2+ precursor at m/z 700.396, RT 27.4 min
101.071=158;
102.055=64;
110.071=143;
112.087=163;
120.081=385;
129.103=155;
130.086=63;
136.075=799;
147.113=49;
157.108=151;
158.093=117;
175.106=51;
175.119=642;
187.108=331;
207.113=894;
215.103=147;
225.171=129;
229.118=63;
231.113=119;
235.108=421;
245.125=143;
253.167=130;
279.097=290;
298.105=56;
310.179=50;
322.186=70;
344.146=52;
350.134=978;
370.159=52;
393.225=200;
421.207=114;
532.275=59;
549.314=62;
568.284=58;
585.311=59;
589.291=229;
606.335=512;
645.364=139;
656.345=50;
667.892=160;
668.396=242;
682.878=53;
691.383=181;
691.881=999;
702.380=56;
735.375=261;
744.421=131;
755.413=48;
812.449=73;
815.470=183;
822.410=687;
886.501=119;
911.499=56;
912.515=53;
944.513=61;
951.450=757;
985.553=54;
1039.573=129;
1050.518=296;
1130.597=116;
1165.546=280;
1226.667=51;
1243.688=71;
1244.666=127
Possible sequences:
#1 RLWEAVGVQVSR 99%
Modifications: none; Theoretical neutral mass: 1398.7732 Da; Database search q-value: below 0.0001; Order not shown by the fragments: V10-S11
Ion assignments:
ion	m/z
y1	175.119
y6	645.364
y8	815.470
y9	944.513
y10	1130.597
y11	1243.688
b4	585.311
b5	656.345
b6	755.413
b7	812.449
b8	911.499
b9	1039.573
y1-H2O	157.108
y1-NH3	158.093
y2-NH3	245.125
y11-NH3	1226.667
b2-NH3	253.167
b4-NH3	568.284
prec-H2O 2+	691.383
prec-NH3 2+	691.881
imm Q	101.071
imm E	102.055
imm R-NH3	112.087
Another precursor seems to contribute: AYDVESEGGVAFR/2 at m/z 700.33, with b2 235.108, y2 322.186, b3 350.134, y3 393.225, y5 549.314, y6 606.335, y7 735.375, y8 822.410, y9 951.450, y10 1050.518, y11 1165.546

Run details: The material is from Salmonella enterica subsp. enterica serovar Cerro. Protease used: trypsin. Run on Q Exactive.